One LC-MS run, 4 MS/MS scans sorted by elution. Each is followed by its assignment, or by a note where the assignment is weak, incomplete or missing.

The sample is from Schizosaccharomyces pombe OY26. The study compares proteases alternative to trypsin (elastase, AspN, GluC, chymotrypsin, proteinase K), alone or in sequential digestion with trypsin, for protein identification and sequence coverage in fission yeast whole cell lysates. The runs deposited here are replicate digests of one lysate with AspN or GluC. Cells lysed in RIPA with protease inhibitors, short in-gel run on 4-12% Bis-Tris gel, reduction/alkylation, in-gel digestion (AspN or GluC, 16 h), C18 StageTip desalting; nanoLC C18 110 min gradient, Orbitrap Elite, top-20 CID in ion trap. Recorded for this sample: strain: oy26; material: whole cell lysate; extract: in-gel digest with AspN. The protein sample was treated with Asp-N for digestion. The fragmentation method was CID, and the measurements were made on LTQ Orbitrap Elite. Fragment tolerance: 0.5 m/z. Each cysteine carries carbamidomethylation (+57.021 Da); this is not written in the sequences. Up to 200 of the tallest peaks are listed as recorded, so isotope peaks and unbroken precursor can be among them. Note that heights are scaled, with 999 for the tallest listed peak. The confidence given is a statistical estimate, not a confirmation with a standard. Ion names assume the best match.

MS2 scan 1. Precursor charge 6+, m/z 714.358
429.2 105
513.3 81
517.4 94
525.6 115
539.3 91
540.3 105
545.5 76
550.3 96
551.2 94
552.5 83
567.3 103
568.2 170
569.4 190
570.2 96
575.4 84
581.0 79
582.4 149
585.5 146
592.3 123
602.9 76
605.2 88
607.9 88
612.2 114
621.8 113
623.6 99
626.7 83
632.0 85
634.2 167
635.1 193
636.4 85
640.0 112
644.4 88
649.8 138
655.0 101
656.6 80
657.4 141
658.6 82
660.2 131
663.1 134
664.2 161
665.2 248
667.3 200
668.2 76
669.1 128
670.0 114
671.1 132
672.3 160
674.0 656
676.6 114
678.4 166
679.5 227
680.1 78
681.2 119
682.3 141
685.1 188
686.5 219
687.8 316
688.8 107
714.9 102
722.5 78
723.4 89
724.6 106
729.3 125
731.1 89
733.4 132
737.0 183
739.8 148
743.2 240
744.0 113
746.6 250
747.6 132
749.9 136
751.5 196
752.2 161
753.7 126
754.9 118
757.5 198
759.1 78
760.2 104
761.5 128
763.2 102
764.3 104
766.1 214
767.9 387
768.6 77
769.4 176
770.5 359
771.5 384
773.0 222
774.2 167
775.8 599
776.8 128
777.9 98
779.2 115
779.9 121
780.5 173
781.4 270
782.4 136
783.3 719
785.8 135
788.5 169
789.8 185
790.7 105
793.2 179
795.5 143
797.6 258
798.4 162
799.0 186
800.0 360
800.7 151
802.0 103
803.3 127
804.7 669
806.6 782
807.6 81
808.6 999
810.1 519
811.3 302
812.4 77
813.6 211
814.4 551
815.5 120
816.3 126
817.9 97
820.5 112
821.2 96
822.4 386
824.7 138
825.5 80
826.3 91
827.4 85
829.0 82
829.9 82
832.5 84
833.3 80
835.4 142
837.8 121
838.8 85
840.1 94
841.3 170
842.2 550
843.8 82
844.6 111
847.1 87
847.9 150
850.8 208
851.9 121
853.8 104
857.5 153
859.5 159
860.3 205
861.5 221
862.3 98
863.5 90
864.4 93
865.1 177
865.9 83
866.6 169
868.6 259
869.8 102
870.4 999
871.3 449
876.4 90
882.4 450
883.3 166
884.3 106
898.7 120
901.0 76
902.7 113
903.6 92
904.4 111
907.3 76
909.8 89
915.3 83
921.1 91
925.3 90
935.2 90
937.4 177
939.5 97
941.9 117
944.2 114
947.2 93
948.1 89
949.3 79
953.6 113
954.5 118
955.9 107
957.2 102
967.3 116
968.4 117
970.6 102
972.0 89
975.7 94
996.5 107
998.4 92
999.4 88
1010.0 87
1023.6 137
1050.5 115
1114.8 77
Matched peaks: y5 at 569.4 | y8 at 882.4 | y9 at 953.6 | y10 at 1050.5 | y15^2+ at 806.6 | b4 at 429.2 | b6 at 672.3 | b7 at 803.3 | b22^3+ at 814.4 | y5 isotope at 570.2 | y8 isotope at 883.3
Shortlist: {"DQKGNEMPQGKEGEICVRGINVTKGYLNNPAANKSSFTK at M+1": "20%", "DQKGNEMPQGKEGEICVRGIN[+0.9840]VTKGYLNNPAANKSSFTK": "15%", "DQKGNEMPQ[+0.9840]GKEGEICVRGINVTKGYLNNPAANKSSFTK": "10%", "DQKGNEMPQGKEGEICVRGINVTKGYLNNPAAN[+0.9840]KSSFTK": "10%"}

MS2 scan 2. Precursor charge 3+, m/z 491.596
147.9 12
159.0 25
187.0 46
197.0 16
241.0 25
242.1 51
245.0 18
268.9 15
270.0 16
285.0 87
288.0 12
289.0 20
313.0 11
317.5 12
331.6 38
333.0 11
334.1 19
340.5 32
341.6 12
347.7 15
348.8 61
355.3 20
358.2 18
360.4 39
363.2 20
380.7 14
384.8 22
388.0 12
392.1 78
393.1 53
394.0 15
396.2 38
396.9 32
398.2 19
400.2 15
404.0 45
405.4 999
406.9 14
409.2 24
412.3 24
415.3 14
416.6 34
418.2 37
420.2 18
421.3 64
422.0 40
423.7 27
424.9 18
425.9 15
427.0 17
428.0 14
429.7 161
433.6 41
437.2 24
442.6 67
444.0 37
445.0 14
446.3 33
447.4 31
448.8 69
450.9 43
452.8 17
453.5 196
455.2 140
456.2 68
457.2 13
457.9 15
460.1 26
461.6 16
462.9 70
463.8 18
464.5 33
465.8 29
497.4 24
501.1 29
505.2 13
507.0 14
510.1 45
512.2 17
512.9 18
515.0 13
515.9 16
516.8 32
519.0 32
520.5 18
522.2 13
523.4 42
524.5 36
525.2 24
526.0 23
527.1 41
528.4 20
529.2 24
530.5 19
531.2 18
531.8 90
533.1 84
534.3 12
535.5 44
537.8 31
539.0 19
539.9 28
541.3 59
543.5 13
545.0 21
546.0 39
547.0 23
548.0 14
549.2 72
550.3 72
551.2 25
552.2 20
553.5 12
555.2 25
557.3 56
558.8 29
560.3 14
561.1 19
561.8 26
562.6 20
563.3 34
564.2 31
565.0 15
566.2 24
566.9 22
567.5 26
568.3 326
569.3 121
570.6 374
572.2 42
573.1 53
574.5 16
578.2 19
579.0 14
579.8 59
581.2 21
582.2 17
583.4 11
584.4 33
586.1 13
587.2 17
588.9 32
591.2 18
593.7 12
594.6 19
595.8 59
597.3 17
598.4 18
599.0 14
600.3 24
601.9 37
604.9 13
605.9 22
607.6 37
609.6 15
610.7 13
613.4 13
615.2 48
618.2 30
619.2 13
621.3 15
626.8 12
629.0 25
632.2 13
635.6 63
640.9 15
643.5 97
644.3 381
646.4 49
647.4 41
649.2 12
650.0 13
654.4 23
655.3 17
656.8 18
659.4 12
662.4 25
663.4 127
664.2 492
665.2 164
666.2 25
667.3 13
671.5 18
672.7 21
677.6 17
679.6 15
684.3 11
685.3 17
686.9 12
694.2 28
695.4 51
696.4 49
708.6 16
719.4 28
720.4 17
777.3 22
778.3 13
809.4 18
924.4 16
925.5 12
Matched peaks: y2 at 285.0 | y4 at 455.2 | y5 at 568.3 | y7^2+ at 405.4 | y10^2+ at 570.6 | y11^2+ at 644.3 | y11^3+ at 429.7 | b2 at 187.0 | b5 at 549.2 | b6 at 664.2 | b7 at 777.3 | b12^2+ at 663.4 | a2 at 159.0 | b8^2+ or y12^3+ at 453.5 | y5 isotope at 569.3 | b6 isotope at 665.2 | b7 isotope at 778.3
Shortlist: {"DAFSKN[+0.9840]LKLGIHE": "98%"}
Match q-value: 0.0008

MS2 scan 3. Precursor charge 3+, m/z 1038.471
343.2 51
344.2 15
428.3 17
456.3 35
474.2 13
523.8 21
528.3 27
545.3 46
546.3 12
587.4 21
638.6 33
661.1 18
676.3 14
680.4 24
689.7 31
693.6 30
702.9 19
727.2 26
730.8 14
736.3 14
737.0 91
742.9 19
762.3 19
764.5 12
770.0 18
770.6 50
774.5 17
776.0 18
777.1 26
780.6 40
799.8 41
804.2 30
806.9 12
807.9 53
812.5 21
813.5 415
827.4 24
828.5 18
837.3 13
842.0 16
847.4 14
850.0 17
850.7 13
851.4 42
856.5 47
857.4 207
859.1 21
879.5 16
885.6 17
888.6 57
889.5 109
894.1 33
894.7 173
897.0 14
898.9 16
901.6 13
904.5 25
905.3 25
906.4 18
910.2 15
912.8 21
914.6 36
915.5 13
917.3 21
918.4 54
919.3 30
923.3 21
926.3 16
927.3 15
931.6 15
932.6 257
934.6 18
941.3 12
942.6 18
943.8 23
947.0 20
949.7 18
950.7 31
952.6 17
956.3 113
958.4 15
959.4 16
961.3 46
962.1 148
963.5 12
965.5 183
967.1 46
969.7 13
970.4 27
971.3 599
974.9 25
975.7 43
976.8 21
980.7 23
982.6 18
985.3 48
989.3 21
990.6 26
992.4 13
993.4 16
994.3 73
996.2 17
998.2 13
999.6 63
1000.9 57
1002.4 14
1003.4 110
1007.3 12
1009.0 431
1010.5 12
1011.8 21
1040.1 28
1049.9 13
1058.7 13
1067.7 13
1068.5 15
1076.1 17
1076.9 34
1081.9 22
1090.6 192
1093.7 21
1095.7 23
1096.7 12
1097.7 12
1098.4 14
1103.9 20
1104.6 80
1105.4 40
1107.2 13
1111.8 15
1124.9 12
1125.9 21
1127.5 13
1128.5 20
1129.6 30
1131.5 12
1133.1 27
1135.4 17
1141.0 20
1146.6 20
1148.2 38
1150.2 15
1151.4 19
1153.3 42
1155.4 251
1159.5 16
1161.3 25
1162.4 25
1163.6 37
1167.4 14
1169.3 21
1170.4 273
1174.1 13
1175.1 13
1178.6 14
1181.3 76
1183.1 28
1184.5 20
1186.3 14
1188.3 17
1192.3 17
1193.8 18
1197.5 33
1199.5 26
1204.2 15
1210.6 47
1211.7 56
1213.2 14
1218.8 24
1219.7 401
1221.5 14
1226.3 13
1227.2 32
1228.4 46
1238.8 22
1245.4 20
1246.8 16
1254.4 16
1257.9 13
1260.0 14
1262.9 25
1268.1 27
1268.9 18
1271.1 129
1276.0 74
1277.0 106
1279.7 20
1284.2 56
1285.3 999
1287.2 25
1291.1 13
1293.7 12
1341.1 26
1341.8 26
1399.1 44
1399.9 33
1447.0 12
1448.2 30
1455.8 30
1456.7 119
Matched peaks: y5 at 545.3 | y10 at 1184.5 | b7 at 904.5 | b13^2+ at 857.4 | b19^3+ at 813.5 | b21^3+ at 889.5 | b15-18^2+ or b15-17^2+ at 956.3 | y5 isotope at 546.3
Shortlist: {"DDVRMMREIEQFYNTHIEEMPMNIA at M+1": "35%", "DDVRMMREIEQFYN[+0.9840]THIEEMPMNIA": "35%", "DDVRMMREIEQ[+0.9840]FYNTHIEEMPMNIA": "10%"}

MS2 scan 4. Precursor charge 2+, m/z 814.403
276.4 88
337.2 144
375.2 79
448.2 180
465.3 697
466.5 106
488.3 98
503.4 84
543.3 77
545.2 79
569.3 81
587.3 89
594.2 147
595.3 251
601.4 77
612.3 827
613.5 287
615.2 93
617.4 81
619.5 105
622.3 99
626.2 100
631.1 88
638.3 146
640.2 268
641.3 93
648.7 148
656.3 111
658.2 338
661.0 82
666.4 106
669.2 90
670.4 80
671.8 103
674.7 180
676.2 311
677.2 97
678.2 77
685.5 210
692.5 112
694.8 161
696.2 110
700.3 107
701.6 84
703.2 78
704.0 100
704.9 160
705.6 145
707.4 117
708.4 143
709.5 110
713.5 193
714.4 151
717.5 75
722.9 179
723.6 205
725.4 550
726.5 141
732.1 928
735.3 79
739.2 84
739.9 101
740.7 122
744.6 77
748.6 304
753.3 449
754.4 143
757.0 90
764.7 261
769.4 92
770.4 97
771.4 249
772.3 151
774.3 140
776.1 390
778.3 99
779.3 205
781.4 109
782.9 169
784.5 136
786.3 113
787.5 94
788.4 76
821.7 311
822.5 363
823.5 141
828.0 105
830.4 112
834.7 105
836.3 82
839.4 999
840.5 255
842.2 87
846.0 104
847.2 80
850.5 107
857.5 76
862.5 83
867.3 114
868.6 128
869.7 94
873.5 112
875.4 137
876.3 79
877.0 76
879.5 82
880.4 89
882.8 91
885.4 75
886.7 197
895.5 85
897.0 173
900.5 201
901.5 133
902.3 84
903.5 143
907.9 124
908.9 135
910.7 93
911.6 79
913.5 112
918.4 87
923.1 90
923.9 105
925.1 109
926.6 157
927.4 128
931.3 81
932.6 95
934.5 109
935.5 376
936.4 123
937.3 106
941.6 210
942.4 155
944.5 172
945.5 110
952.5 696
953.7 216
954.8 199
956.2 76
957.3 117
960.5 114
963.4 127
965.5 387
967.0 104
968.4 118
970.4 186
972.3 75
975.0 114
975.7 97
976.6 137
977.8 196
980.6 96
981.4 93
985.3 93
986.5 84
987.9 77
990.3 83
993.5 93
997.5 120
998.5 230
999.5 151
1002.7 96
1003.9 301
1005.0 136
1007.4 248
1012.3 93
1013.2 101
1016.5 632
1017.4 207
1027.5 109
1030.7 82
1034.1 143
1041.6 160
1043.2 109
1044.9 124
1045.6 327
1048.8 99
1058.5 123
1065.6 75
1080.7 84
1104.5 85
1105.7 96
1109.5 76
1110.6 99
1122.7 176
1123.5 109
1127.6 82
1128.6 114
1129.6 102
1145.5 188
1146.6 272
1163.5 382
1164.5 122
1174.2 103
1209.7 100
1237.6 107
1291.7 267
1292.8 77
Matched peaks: y3 at 337.2 | y4 at 465.3 | y5 at 612.3 | y6 at 725.4 | y7 at 839.4 | y8 at 952.5 | y9 at 1065.6 | y10 at 1122.7 | y11 at 1237.6 | b7 at 676.2 | b9 at 903.5 | b10 at 1016.5 | b11 at 1163.5 | b12 at 1291.7 | b14^2+ at 732.1 | y6-18 at 707.4 | b6-18 at 545.2 | b8-18 at 771.4 | b9-18 at 885.4 | b10-18 at 998.5 | y4 isotope at 466.5 | y5 isotope at 613.5 | b7 isotope at 677.2 | y6 isotope at 726.5 | y7 isotope at 840.5 | y8 isotope at 953.7 | b10 isotope at 1017.4 | y10 isotope at 1123.5 | b11 isotope at 1164.5 | b12 isotope at 1292.8
Shortlist: {"DSSTN[+0.9840]GLINLFKNGF": "95%"}
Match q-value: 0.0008